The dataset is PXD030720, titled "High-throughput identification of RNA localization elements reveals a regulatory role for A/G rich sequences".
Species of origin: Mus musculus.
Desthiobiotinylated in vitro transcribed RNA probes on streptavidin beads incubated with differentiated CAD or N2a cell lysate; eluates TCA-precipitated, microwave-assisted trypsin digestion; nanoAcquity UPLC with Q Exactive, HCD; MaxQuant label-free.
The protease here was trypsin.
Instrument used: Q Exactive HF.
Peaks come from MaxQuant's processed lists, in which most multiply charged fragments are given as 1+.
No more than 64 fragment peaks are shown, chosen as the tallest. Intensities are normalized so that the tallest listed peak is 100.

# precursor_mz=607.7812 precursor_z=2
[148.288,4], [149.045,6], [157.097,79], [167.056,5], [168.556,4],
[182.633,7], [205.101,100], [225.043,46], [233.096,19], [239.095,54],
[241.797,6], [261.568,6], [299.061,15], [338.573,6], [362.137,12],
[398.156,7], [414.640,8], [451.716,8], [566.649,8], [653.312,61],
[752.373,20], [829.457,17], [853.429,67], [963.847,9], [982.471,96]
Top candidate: TMETVSSSSSAK, 0.90
Formula: C47H83N13O22S
Explained intensity: 56%
Bond coverage: 4 of 11
Peak identities:
- y7, 653.312
- y8 +V, 752.373
- y9 +T, 853.429
- y10 +E, 982.471
- b2 +TM, 233.096
- b3 +E, 362.137
- a2, 205.101